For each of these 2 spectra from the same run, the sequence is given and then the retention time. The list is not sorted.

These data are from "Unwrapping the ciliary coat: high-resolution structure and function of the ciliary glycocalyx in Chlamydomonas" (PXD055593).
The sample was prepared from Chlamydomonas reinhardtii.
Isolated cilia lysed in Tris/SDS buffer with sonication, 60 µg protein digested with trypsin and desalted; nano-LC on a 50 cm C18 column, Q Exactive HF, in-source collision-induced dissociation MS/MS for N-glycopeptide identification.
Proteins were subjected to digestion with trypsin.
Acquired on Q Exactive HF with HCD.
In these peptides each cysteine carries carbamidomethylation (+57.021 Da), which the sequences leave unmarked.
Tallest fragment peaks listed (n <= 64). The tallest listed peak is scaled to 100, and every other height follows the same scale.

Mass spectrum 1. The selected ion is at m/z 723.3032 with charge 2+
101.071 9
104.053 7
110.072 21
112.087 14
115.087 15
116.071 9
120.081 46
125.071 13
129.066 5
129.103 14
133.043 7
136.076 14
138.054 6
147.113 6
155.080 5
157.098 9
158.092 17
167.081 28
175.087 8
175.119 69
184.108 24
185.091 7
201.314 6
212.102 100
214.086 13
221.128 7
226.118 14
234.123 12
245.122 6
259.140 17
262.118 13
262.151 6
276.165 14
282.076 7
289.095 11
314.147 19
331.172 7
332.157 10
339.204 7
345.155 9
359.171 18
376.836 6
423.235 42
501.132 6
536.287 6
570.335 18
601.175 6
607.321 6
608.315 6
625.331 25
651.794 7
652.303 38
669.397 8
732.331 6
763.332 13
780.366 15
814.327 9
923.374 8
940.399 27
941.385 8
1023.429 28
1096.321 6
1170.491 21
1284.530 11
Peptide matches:
  PNFM(+15.99)CQGGDFTR - confident
Identified fragments: {"imm(Q)": 101.07, "imm(M)": 104.05, "imm(R-NH3)": 112.09, "imm(F)": 120.08, "imm(C(cam))": 133.04, "y1-NH3": 158.09, "y1": 175.12, "a2": 184.11, "b2": 212.10, "internal NF-CO": 234.12, "y2-NH3": 259.14, "internal NF": 262.12, "y2": 276.17, "internal CQ": 289.10, "a3": 331.17, "b3": 359.17, "y3": 423.24, "y6": 652.30, "y7-NH3": 763.33, "y7": 780.37, "y8-NH3": 923.37, "y8": 940.40, "y9-CH4SO": 1023.43, "y10-CH4SO": 1170.49}
Eluted at 99.6 min

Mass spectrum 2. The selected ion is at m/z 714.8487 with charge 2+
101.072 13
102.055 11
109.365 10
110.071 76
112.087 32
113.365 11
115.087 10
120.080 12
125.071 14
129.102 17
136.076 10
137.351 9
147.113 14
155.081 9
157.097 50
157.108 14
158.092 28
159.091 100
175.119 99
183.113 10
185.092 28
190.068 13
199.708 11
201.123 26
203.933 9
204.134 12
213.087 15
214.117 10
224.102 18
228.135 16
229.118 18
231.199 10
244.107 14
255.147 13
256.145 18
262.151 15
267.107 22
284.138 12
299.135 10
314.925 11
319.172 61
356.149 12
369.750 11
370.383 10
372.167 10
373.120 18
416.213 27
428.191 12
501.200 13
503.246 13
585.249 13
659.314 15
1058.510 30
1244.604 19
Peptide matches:
  SPWGAGTLAGPDGSR - confident
Identified fragments: {"imm(R-NH3)": 112.09, "internal GP": 155.08, "a2": 157.10, "y1-H2O": 157.11, "y1-NH3": 158.09, "imm(W)": 159.09, "y1": 175.12, "b2": 185.09, "internal PD": 213.09, "internal WG": 244.11, "internal PW-CO": 256.15, "y2": 262.15, "internal PW": 284.14, "y3": 319.17, "internal WGAG": 372.17, "b4": 428.19, "y7": 659.31, "y12": 1058.51, "y13": 1244.60}
Eluted at 89.1 min